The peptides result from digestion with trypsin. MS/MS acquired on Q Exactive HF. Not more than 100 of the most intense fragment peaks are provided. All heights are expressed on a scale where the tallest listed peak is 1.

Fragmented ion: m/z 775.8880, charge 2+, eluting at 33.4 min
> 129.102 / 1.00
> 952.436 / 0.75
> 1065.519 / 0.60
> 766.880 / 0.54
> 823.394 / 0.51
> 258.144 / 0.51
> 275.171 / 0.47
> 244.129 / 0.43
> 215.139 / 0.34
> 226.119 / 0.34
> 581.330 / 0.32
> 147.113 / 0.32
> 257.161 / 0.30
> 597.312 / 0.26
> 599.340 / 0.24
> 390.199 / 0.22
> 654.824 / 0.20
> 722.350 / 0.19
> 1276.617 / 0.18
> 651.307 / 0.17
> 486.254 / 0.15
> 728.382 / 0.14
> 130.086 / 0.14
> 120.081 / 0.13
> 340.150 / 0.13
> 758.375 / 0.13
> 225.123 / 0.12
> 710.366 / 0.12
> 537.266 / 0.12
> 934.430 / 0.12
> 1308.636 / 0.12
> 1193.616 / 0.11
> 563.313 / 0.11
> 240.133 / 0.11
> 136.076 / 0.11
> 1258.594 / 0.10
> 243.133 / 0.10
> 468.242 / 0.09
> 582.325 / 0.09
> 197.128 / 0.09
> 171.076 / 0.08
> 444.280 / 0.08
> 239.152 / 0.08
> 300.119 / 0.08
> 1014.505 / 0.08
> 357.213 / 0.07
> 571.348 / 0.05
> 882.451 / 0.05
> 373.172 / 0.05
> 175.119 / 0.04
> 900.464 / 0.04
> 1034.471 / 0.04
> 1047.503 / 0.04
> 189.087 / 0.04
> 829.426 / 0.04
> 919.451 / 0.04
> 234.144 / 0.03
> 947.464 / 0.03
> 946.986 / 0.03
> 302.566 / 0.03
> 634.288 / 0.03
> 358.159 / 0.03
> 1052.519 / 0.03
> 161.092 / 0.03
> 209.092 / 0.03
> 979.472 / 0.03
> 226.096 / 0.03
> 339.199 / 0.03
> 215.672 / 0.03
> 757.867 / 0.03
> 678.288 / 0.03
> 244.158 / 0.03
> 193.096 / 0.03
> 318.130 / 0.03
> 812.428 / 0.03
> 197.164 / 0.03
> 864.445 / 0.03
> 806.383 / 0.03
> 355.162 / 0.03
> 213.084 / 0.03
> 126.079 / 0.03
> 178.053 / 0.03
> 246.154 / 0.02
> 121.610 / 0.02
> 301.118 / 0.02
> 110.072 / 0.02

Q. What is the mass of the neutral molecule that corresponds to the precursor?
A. 1549.761 Da; that is (m/z − 1.00728) times 2.

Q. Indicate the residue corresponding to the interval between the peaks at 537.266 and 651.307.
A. Between the peaks lies a gap of 114.041, matching asparagine (N), for which the residue mass is 114.043.

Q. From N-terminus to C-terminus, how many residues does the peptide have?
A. Its length is 13 residues.

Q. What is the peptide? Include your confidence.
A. ELDKLETANFDQK
Posterior probability: 99%
Next best: n/a

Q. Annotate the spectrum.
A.
  129.102 y1-H2O
  952.436 y8
  1065.519 y9
  766.880 parent-H2O 2+
  823.394 y7
  258.144 y2-NH3
  275.171 y2
  244.129 int. DK
  215.139 a2
  581.330 b5-H2O
  147.113 y1
  257.161 y2-H2O
  597.312 y10 2+
  599.340 b5
  390.199 y3
  654.824 y11 2+
  722.350 y6
  1276.617 b11
  651.307 y5
  486.254 b4
  728.382 b6
  130.086 y1-NH3
  120.081 imm F
  340.150 b3-H2O
  225.123 b2-H2O
  710.366 b6-H2O
  537.266 y4
  934.430 y8-H2O
  1308.636 y11
  1193.616 y10
  1258.594 b11-H2O
  243.133 b2
  468.242 b4-H2O
  1014.505 b9
  357.213 int. LDK
  571.348 a5
  882.451 b8-H2O
  373.172 y3-NH3
  900.464 b8
  1047.503 y9-H2O
  829.426 b7
  634.288 y5-NH3
  358.159 b3

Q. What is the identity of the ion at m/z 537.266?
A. Ion y4 is the peak at m/z 537.266: the last 4 residues (FDQK), charge 1+.

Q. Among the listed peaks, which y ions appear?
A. y1, y2, y3, y4, y5, y6, y7, y8, y9, y10 and y11.

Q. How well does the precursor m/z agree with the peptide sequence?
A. The m/z should be 775.8885 in theory, so the error is -0.6 ppm.